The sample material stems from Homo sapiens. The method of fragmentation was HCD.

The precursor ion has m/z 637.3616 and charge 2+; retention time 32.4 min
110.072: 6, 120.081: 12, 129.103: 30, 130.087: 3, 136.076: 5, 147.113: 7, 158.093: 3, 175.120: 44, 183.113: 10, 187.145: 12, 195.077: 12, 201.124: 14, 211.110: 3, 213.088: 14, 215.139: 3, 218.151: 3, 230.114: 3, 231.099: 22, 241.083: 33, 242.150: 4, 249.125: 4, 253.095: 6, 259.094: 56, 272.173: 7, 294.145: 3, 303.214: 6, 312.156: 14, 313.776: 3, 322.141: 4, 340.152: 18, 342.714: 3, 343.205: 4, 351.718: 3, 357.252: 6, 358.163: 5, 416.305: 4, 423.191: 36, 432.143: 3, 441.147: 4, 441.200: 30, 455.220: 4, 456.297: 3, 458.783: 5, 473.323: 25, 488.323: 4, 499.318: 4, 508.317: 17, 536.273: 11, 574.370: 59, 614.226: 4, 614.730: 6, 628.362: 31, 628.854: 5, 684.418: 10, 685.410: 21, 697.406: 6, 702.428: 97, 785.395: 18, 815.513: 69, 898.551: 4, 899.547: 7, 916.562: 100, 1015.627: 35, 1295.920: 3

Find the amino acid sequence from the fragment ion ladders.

Precursor: m/z 637.3616; charge: 2+; neutral mass: 1272.709 Da.

y ladder (C-terminus first), start = water + proton (19.018):
y1 175.120: +156.102 = R
y2 303.214: +128.094 = K
y4 473.323: +170.109 = a mass that would fit A + V, or G + L/I
y5 574.370: +101.047 = T
y6 702.428: +128.058 = Q
y7 815.513: +113.085 = L/I
y8 916.562: +101.049 = T
y9 1015.627: +99.065 = V
Beyond the last y ion, up to the whole peptide (MH+): 258.09 = a mass that would fit E + E

b series, N-terminal end first, starting from the mass of a proton (1.007):
b2 259.094: +258.087 = a mass that would fit E + E
b3 358.163: +99.069 = V

The steps fix <gap 258.087>VTLQT<gap 170.109>KR, where a mass stands for residues that they leave open. Any L could be I.

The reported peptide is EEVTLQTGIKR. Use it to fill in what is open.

The gap of 258.087 is EE, calculated 258.085.
The gap of 170.109 is GI, calculated 170.106.
The peptide's calculated mass is 1272.704 Da.

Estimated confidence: 0.99
Fragment matches:
158.093: y1-NH3
175.120: y1
183.113: internal VT-H2O
187.145: internal TL-CO
201.124: internal VT
215.139: internal TL
230.114: internal QT
231.099: a2
241.083: b2-H2O
242.150: internal LQ
259.094: b2
303.214: y2
340.152: b3-H2O
342.714: y6-H2O++
343.205: y6-NH3++
351.718: y6++
358.163: b3
441.200: b4-H2O
456.297: y4-NH3
458.783: y8++
473.323: y4
499.318: y9-H2O++
508.317: y9++
574.370: y5
628.362: parent-H2O++
628.854: parent-NH3++
684.418: y6-H2O
685.410: y6-NH3
702.428: y6
815.513: y7
898.551: y8-H2O
916.562: y8
1015.627: y9